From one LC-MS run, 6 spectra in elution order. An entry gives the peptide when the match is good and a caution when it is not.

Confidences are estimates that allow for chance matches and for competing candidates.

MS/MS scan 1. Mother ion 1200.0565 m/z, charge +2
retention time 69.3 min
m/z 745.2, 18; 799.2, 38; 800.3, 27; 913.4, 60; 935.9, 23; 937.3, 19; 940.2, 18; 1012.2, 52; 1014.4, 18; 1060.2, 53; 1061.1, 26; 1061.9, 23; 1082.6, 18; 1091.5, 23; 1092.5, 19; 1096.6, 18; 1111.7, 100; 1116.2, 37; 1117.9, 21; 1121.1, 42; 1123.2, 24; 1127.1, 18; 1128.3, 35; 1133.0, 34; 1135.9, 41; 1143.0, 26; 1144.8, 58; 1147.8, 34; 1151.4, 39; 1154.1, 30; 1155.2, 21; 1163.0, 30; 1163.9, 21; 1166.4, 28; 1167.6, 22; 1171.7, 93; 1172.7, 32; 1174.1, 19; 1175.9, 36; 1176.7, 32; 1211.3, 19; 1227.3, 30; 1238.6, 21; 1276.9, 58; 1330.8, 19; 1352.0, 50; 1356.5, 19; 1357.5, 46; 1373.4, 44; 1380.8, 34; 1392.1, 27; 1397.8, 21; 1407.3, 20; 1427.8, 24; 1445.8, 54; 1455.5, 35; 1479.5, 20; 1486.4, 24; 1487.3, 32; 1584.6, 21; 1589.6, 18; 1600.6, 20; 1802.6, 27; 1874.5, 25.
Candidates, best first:
1. AALAQAADCEVEQWNSDDPIPR (prob. 80%)
2. other (prob. 20%)
Explained peaks:
m/z 745.2, 18 n/a; 799.2, 38 y7; 800.3, 27 n/a; 913.4, 60 y8; 935.9, 23 n/a; 937.3, 19 y16²⁺; 940.2, 18 n/a; 1012.2, 52 n/a; 1014.4, 18 n/a; 1060.2, 53 n/a; 1061.1, 26 n/a; 1061.9, 23 n/a; 1082.6, 18 n/a; 1091.5, 23 n/a; 1092.5, 19 n/a; 1096.6, 18 n/a; 1111.7, 100 n/a; 1116.2, 37 n/a; 1117.9, 21 n/a; 1121.1, 42 n/a; 1123.2, 24 n/a; 1127.1, 18 n/a; 1128.3, 35 n/a; 1133.0, 34 n/a; 1135.9, 41 n/a; 1143.0, 26 n/a; 1144.8, 58 n/a; 1147.8, 34 n/a; 1151.4, 39 n/a; 1154.1, 30 n/a; 1155.2, 21 n/a; 1163.0, 30 n/a; 1163.9, 21 n/a; 1166.4, 28 n/a; 1167.6, 22 n/a; 1171.7, 93 n/a; 1172.7, 32 n/a; 1174.1, 19 n/a; 1175.9, 36 n/a; 1176.7, 32 n/a; 1211.3, 19 n/a; 1227.3, 30 y10; 1238.6, 21 n/a; 1276.9, 58 n/a; 1330.8, 19 n/a; 1352.0, 50 n/a; 1356.5, 19 y11; 1357.5, 46 n/a; 1373.4, 44 n/a; 1380.8, 34 n/a; 1392.1, 27 n/a; 1397.8, 21 n/a; 1407.3, 20 n/a; 1427.8, 24 n/a; 1445.8, 54 n/a; 1455.5, 35 y12; 1479.5, 20 n/a; 1486.4, 24 b14; 1487.3, 32 n/a; 1584.6, 21 y13; 1589.6, 18 n/a; 1600.6, 20 b15; 1802.6, 27 y15 or b17; 1874.5, 25 n/a.

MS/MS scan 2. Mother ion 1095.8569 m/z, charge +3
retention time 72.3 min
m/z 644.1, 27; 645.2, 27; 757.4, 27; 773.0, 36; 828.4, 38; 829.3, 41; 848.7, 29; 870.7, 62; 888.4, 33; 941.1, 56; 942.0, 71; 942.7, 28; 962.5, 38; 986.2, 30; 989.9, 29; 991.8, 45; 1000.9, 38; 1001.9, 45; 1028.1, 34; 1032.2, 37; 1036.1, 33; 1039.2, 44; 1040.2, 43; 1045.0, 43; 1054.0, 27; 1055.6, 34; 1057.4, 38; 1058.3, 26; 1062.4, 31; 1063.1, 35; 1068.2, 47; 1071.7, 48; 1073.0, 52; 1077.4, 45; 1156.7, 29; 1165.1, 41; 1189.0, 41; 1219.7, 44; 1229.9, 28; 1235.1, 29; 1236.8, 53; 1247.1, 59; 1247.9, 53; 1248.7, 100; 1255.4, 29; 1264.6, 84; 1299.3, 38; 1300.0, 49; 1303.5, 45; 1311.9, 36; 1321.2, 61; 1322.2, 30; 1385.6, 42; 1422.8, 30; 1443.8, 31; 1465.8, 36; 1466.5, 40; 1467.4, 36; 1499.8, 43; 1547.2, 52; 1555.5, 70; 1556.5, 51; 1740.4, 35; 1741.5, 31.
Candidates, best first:
1. AVLASMDNENMHTPDIGGQGTTSQ(deam)AIQDIIR as its M+1 isotope (prob. 75%)
2. AVLASMDNENMHTPDIGGQ(deam)GTTSQAIQDIIR as its M+1 isotope (prob. 10%)
3. other (prob. 15%)
Explained peaks, assuming the first:
m/z 644.1, 27 n/a; 645.2, 27 n/a; 757.4, 27 y6; 773.0, 36 n/a; 828.4, 38 y7; 829.3, 41 n/a; 848.7, 29 n/a; 870.7, 62 b16²⁺; 888.4, 33 n/a; 941.1, 56 n/a; 942.0, 71 n/a; 942.7, 28 y26-H2O³⁺; 962.5, 38 n/a; 986.2, 30 n/a; 989.9, 29 n/a; 991.8, 45 b19²⁺; 1000.9, 38 n/a; 1001.9, 45 n/a; 1028.1, 34 n/a; 1032.2, 37 n/a; 1036.1, 33 n/a; 1039.2, 44 y29³⁺; 1040.2, 43 n/a; 1045.0, 43 n/a; 1054.0, 27 n/a; 1055.6, 34 n/a; 1057.4, 38 n/a; 1058.3, 26 n/a; 1062.4, 31 n/a; 1063.1, 35 n/a; 1068.2, 47 n/a; 1071.7, 48 n/a; 1073.0, 52 n/a; 1077.4, 45 n/a; 1156.7, 29 n/a; 1165.1, 41 n/a; 1189.0, 41 n/a; 1219.7, 44 n/a; 1229.9, 28 n/a; 1235.1, 29 n/a; 1236.8, 53 n/a; 1247.1, 59 n/a; 1247.9, 53 n/a; 1248.7, 100 n/a; 1255.4, 29 n/a; 1264.6, 84 b25²⁺; 1299.3, 38 y24²⁺; 1300.0, 49 n/a; 1303.5, 45 n/a; 1311.9, 36 n/a; 1321.2, 61 b26²⁺; 1322.2, 30 n/a; 1385.6, 42 b27²⁺; 1422.8, 30 n/a; 1443.8, 31 n/a; 1465.8, 36 y27²⁺; 1466.5, 40 n/a; 1467.4, 36 n/a; 1499.8, 43 n/a; 1547.2, 52 n/a; 1555.5, 70 n/a; 1556.5, 51 n/a; 1740.4, 35 n/a; 1741.5, 31 n/a.

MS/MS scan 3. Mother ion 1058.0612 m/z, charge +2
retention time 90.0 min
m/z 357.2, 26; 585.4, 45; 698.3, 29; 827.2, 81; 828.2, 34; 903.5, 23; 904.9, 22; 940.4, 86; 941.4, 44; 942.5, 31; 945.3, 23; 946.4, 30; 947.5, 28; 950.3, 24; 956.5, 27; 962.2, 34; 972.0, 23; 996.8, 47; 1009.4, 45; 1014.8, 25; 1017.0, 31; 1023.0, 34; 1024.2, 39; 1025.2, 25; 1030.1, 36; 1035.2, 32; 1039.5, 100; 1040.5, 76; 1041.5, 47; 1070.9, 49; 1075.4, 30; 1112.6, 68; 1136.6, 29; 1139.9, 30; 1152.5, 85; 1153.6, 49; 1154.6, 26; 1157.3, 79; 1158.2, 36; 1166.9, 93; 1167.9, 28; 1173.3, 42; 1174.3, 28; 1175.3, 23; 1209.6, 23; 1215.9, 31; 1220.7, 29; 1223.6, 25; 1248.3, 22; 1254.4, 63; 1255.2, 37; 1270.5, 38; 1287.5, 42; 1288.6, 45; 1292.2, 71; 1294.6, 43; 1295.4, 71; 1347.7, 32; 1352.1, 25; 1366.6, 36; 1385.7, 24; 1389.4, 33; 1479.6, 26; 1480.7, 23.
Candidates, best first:
1. SDFN(deam)GLNNVLVIELGGNPLK as its M+1 isotope (prob. 55%)
2. other (prob. 45%)
Explained peaks:
m/z 357.2, 26 y3; 585.4, 45 y6; 698.3, 29 y7; 827.2, 81 y8; 828.2, 34 y8 M+1; 903.5, 23 n/a; 904.9, 22 n/a; 940.4, 86 y9; 941.4, 44 y9 M+1; 942.5, 31 n/a; 945.3, 23 b9-NH3; 946.4, 30 n/a; 947.5, 28 n/a; 950.3, 24 n/a; 956.5, 27 y18²⁺; 962.2, 34 b9; 972.0, 23 n/a; 996.8, 47 n/a; 1009.4, 45 n/a; 1014.8, 25 n/a; 1017.0, 31 n/a; 1023.0, 34 n/a; 1024.2, 39 n/a; 1025.2, 25 n/a; 1030.1, 36 n/a; 1035.2, 32 n/a; 1039.5, 100 y10; 1040.5, 76 y10 M+1; 1041.5, 47 n/a; 1070.9, 49 n/a; 1075.4, 30 b10; 1112.6, 68 n/a; 1136.6, 29 n/a; 1139.9, 30 n/a; 1152.5, 85 y11; 1153.6, 49 y11 M+1; 1154.6, 26 n/a; 1157.3, 79 n/a; 1158.2, 36 n/a; 1166.9, 93 n/a; 1167.9, 28 n/a; 1173.3, 42 n/a; 1174.3, 28 n/a; 1175.3, 23 n/a; 1209.6, 23 n/a; 1215.9, 31 n/a; 1220.7, 29 n/a; 1223.6, 25 n/a; 1248.3, 22 n/a; 1254.4, 63 n/a; 1255.2, 37 n/a; 1270.5, 38 n/a; 1287.5, 42 b12; 1288.6, 45 n/a; 1292.2, 71 n/a; 1294.6, 43 n/a; 1295.4, 71 n/a; 1347.7, 32 n/a; 1352.1, 25 n/a; 1366.6, 36 n/a; 1385.7, 24 n/a; 1389.4, 33 n/a; 1479.6, 26 y14; 1480.7, 23 y14 M+1.

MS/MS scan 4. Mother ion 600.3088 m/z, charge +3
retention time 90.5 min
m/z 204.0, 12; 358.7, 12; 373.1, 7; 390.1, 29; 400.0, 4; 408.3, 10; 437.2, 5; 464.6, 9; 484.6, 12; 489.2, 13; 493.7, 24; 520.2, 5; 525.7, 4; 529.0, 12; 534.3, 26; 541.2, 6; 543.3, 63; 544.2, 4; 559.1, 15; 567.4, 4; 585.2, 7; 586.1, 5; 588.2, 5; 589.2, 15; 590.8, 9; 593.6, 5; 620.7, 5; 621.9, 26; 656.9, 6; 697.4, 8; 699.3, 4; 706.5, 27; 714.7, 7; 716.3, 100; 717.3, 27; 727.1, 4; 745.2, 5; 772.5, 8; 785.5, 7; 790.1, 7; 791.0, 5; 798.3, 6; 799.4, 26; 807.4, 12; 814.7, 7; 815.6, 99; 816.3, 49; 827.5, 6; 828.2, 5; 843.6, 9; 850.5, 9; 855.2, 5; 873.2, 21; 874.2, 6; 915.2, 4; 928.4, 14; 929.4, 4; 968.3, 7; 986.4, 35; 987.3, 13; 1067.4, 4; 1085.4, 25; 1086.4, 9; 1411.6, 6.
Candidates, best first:
1. AQEQQNLGLTPEREGK as its M+1 isotope (prob. 80%)
2. other (prob. 20%)
Explained peaks:
m/z 204.0, 12 y2; 358.7, 12 n/a; 373.1, 7 n/a; 390.1, 29 n/a; 400.0, 4 n/a; 408.3, 10 n/a; 437.2, 5 n/a; 464.6, 9 n/a; 484.6, 12 y9-H2O²⁺ or y13-H2O³⁺; 489.2, 13 y4; 493.7, 24 y9²⁺; 520.2, 5 n/a; 525.7, 4 n/a; 529.0, 12 n/a; 534.3, 26 n/a; 541.2, 6 y10-H2O²⁺; 543.3, 63 n/a; 544.2, 4 n/a; 559.1, 15 n/a; 567.4, 4 n/a; 585.2, 7 b5; 586.1, 5 n/a; 588.2, 5 n/a; 589.2, 15 n/a; 590.8, 9 b11²⁺; 593.6, 5 n/a; 620.7, 5 n/a; 621.9, 26 n/a; 656.9, 6 n/a; 697.4, 8 n/a; 699.3, 4 b6; 706.5, 27 n/a; 714.7, 7 n/a; 716.3, 100 n/a; 717.3, 27 n/a; 727.1, 4 n/a; 745.2, 5 n/a; 772.5, 8 n/a; 785.5, 7 n/a; 790.1, 7 n/a; 791.0, 5 n/a; 798.3, 6 n/a; 799.4, 26 y7-NH3; 807.4, 12 n/a; 814.7, 7 n/a; 815.6, 99 n/a; 816.3, 49 y7; 827.5, 6 n/a; 828.2, 5 n/a; 843.6, 9 n/a; 850.5, 9 n/a; 855.2, 5 n/a; 873.2, 21 n/a; 874.2, 6 n/a; 915.2, 4 n/a; 928.4, 14 n/a; 929.4, 4 n/a; 968.3, 7 n/a; 986.4, 35 y9; 987.3, 13 y9 M+1; 1067.4, 4 n/a; 1085.4, 25 n/a; 1086.4, 9 n/a; 1411.6, 6 n/a.

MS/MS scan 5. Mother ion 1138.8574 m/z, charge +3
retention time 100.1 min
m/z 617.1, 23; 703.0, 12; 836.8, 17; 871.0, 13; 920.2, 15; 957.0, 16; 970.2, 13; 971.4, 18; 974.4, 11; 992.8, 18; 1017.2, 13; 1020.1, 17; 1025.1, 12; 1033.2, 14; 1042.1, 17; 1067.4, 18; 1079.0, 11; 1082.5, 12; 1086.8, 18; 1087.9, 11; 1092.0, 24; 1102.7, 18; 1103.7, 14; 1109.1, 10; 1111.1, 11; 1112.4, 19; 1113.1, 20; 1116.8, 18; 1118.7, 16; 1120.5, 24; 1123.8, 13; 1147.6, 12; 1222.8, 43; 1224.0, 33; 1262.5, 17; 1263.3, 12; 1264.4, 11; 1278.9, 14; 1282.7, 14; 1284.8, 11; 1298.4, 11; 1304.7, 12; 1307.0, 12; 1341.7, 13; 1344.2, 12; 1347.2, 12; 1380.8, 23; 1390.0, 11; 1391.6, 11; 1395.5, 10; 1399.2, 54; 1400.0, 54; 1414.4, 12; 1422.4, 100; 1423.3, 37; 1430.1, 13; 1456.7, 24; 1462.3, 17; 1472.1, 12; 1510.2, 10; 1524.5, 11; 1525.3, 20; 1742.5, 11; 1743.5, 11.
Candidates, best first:
1. DIEQMPQQPTYVQALFDFDPQEDGELGFR as its M+1 isotope (prob. 60%)
2. DIEQMPQQ(deam)PTYVQALFDFDPQEDGELGFR (prob. 5%)
3. DIEQMPQ(deam)QPTYVQALFDFDPQEDGELGFR (prob. 5%)
4. DIEQ(deam)MPQQPTYVQALFDFDPQEDGELGFR (prob. 5%)
5. other (prob. 25%)
Explained peaks, assuming the first:
m/z 617.1, 23 b5; 703.0, 12 n/a; 836.8, 17 y14²⁺; 871.0, 13 n/a; 920.2, 15 n/a; 957.0, 16 n/a; 970.2, 13 b8; 971.4, 18 n/a; 974.4, 11 n/a; 992.8, 18 y17²⁺; 1017.2, 13 n/a; 1020.1, 17 n/a; 1025.1, 12 n/a; 1033.2, 14 n/a; 1042.1, 17 y18²⁺; 1067.4, 18 b9; 1079.0, 11 n/a; 1082.5, 12 n/a; 1086.8, 18 n/a; 1087.9, 11 n/a; 1092.0, 24 n/a; 1102.7, 18 n/a; 1103.7, 14 n/a; 1109.1, 10 n/a; 1111.1, 11 n/a; 1112.4, 19 n/a; 1113.1, 20 n/a; 1116.8, 18 n/a; 1118.7, 16 n/a; 1120.5, 24 n/a; 1123.8, 13 y19²⁺; 1147.6, 12 y10; 1222.8, 43 y21²⁺; 1224.0, 33 n/a; 1262.5, 17 y11; 1263.3, 12 y11 M+1; 1264.4, 11 n/a; 1278.9, 14 n/a; 1282.7, 14 n/a; 1284.8, 11 n/a; 1298.4, 11 n/a; 1304.7, 12 n/a; 1307.0, 12 n/a; 1341.7, 13 n/a; 1344.2, 12 n/a; 1347.2, 12 n/a; 1380.8, 23 n/a; 1390.0, 11 n/a; 1391.6, 11 y12-H2O; 1395.5, 10 n/a; 1399.2, 54 y24²⁺; 1400.0, 54 n/a; 1414.4, 12 n/a; 1422.4, 100 n/a; 1423.3, 37 n/a; 1430.1, 13 n/a; 1456.7, 24 n/a; 1462.3, 17 n/a; 1472.1, 12 n/a; 1510.2, 10 n/a; 1524.5, 11 y13; 1525.3, 20 n/a; 1742.5, 11 n/a; 1743.5, 11 n/a.

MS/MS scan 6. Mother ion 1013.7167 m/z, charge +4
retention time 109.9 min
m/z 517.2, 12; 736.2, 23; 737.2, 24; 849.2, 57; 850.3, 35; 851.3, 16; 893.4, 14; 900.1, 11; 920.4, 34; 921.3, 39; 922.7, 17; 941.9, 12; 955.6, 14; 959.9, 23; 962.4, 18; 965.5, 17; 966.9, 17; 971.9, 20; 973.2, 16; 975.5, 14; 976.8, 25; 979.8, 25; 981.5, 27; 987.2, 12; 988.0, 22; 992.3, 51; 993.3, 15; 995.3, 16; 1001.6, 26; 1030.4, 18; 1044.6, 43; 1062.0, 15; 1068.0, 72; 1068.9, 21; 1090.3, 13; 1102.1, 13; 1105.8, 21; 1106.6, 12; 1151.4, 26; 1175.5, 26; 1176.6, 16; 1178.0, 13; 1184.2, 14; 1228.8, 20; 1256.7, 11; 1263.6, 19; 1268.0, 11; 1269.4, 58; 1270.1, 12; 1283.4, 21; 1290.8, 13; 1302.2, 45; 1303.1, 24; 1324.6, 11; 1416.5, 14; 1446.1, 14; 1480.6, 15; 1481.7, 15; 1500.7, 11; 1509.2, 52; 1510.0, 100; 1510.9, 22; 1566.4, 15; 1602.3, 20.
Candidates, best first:
1. GILGYTEDQVVSC(cam)DFN(deam)SNSHSSTFDAGAGIALNDNFVK as its M+1 isotope (prob. 40%)
2. GILGYTEDQ(deam)VVSC(cam)DFNSNSHSSTFDAGAGIALNDNFVK as its M+1 isotope (prob. 15%)
3. GILGYTEDQ(deam)VVSC(cam)DFNSN(deam)SHSSTFDAGAGIALNDNFVK (prob. 10%)
4. GILGYTEDQ(deam)VVSC(cam)DFN(deam)SNSHSSTFDAGAGIALNDNFVK (prob. 5%)
5. other (prob. 30%)
Explained peaks, assuming the first:
m/z 517.2, 12 y9²⁺; 736.2, 23 y6; 737.2, 24 n/a; 849.2, 57 b8 or y7; 850.3, 35 n/a; 851.3, 16 n/a; 893.4, 14 n/a; 900.1, 11 n/a; 920.4, 34 y8; 921.3, 39 n/a; 922.7, 17 n/a; 941.9, 12 n/a; 955.6, 14 n/a; 959.9, 23 n/a; 962.4, 18 n/a; 965.5, 17 n/a; 966.9, 17 n/a; 971.9, 20 n/a; 973.2, 16 n/a; 975.5, 14 n/a; 976.8, 25 n/a; 979.8, 25 n/a; 981.5, 27 n/a; 987.2, 12 n/a; 988.0, 22 n/a; 992.3, 51 n/a; 993.3, 15 n/a; 995.3, 16 n/a; 1001.6, 26 n/a; 1030.4, 18 n/a; 1044.6, 43 b19²⁺; 1062.0, 15 n/a; 1068.0, 72 y30³⁺; 1068.9, 21 n/a; 1090.3, 13 n/a; 1102.1, 13 n/a; 1105.8, 21 n/a; 1106.6, 12 n/a; 1151.4, 26 n/a; 1175.5, 26 b11; 1176.6, 16 b11 M+1; 1178.0, 13 n/a; 1184.2, 14 y23²⁺; 1228.8, 20 n/a; 1256.7, 11 n/a; 1263.6, 19 n/a; 1268.0, 11 n/a; 1269.4, 58 n/a; 1270.1, 12 n/a; 1283.4, 21 n/a; 1290.8, 13 n/a; 1302.2, 45 n/a; 1303.1, 24 n/a; 1324.6, 11 n/a; 1416.5, 14 n/a; 1446.1, 14 n/a; 1480.6, 15 n/a; 1481.7, 15 n/a; 1500.7, 11 b29-H2O²⁺; 1509.2, 52 n/a; 1510.0, 100 b29²⁺; 1510.9, 22 n/a; 1566.4, 15 b30²⁺; 1602.3, 20 n/a.

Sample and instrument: Cleaved with trypsin. Fragment ions were generated by CID. Fragment tolerance: 0.5 m/z.